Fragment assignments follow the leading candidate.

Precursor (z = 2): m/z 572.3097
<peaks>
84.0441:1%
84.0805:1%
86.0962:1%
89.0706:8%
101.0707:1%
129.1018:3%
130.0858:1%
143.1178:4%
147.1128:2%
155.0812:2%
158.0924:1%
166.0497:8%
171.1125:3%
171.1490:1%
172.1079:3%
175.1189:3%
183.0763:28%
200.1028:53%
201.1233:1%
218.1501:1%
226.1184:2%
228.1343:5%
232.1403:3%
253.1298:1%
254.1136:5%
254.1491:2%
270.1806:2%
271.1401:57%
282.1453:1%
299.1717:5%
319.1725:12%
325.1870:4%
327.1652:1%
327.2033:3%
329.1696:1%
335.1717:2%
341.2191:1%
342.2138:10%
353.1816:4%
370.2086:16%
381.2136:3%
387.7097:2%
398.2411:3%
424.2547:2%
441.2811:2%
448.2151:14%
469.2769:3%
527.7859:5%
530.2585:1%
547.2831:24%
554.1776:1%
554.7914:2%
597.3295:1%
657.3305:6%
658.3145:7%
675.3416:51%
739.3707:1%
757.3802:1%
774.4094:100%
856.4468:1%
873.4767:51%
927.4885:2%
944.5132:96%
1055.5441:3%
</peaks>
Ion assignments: 175.1189: y1 +R, 232.1403: y2 +G, 319.1725: y3 +S, 448.2151: y4 +E, 547.2831: y5 +V, 675.3416: y6 +Q, 774.4094: y7 +V, 387.7097: y7++, 873.4767: y8 +V, 944.5132: y9 +A, 200.1028: b2 +AQ, 271.1401: b3 +A, 370.2086: b4 +V, 469.2769: b5 +V, 597.3295: b6 +Q, 158.0924: y1-NH3, 530.2585: y5-NH3, 657.3305: y6-H2O, 658.3145: y6-NH3, 329.1696: y6-H2O++, 757.3802: y7-NH3, 856.4468: y8-NH3, 927.4885: y9-NH3, 1055.5441: y10-NH3, 527.7859: y10-H2O++, 183.0763: b2-NH3, 253.1298: b3-H2O, 254.1136: b3-NH3, 353.1816: b4-NH3, 172.1079: a2, 342.2138: a4, 441.2811: a5, 143.1178: AV-CO internal, 171.1125: AV internal, 228.1343: VQ internal, 270.1806: AVV internal, 299.1717: QAV internal, 327.2033: VVQ internal, 398.2411: QAVV internal, 84.0441: imm E-H2O, 101.0707: imm Q
Plausible peptides:
* AQAVVQVESGR | very strong, 99%
Modified residues: none
Precursor mass error: +0.4 ppm
Explained intensity: 92%
Bonds covered: 9 of 10
Taxon: Pisum sativum
Neutral mass: 1142.605 Da
Order not shown by the fragments: A1-Q2

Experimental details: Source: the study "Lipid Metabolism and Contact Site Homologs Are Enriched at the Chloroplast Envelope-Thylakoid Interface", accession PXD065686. Sample from Lathyrus oleraceus. Experimental condition: material: chloroplast membrane fraction; extract: sucrose gradient membrane fraction, in-gel tryptic digest. Protein digestion was performed with trypsin. These spectra were measured on Orbitrap Eclipse.